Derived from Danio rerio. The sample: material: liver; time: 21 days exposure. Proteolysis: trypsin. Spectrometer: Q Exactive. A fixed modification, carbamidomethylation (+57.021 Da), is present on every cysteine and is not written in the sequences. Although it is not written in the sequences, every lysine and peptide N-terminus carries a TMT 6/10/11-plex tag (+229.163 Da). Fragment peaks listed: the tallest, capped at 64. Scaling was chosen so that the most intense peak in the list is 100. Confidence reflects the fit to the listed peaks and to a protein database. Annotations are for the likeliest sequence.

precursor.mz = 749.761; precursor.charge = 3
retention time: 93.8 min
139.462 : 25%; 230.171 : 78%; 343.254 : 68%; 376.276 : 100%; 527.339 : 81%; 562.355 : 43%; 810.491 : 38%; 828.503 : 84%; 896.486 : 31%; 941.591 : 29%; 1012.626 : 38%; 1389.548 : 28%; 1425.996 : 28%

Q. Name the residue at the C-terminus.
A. K, that is, lysine.

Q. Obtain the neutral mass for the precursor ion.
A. The neutral mass is 2246.261 Da, from (m/z − 1.00728) × 3.

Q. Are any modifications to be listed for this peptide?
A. No.

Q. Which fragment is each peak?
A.
* 376.276 = y1 +K
* 562.355 = y2 +W
* 896.486 = y5 +GYN
* 343.254 = b1 +L
* 527.339 = b3 +PS
* 828.503 = b6 +VTT
* 941.591 = b7 +I
* 1012.626 = b8 +A
* 810.491 = b6-H2O
* 230.171 = tag ion

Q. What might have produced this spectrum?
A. LPSVTTIAIPEGYNWK (prob. 99%)